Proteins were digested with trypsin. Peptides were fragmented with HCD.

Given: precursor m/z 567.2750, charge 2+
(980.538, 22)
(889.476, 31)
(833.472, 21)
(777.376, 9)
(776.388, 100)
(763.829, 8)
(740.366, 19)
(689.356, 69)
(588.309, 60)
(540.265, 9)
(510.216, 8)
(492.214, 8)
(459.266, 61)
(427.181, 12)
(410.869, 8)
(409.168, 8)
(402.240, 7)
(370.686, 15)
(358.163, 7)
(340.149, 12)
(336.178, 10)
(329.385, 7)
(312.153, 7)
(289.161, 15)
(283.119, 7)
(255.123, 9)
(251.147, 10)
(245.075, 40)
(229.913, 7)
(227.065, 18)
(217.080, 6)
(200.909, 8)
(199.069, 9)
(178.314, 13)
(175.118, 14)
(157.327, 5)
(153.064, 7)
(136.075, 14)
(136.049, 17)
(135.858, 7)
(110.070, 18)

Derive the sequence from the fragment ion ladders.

The neutral mass of the precursor (m/z 567.2750, 2+) is 1132.535 Da.

y ladder, read from the C-terminal end, beginning with water plus a proton (19.018):
y1 175.118: +156.100 = R
y2 289.161: +114.043 = N
y4 459.266: +170.105 = a mass that would fit A + V, or G + L/I
y5 588.309: +129.043 = E
y6 689.356: +101.047 = T
y7 776.388: +87.032 = S
y8 889.476: +113.088 = L/I
The last y ion falls 244.07 short of MH+, which corresponds to a mass that would fit D + E

Reading from the N-terminal end, the b series starts at a proton (1.007):
b2 245.075: +244.068 = a mass that would fit D + E
b3 358.163: +113.088 = L/I

Result: <244.068>LSTE<170.105>NR, incomplete where a mass is shown. Leu and Ile weigh the same, so both are written L.

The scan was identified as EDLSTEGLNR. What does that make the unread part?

Gap 244.068 -> ED (244.070)
Gap 170.105 -> GL (170.106)
The peptide's calculated mass is 1132.536 Da.

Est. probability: 0.99
Ions assigned: y1 at 175.118 | a2 at 217.080 | b2-H2O at 227.065 | b2 at 245.075 | y2 at 289.161 | y6-H2O(2+) at 336.178 | b3-H2O at 340.149 | b3 at 358.163 | b4-H2O at 427.181 | y4 at 459.266 | y5 at 588.309 | y6 at 689.356 | y7 at 776.388 | y8 at 889.476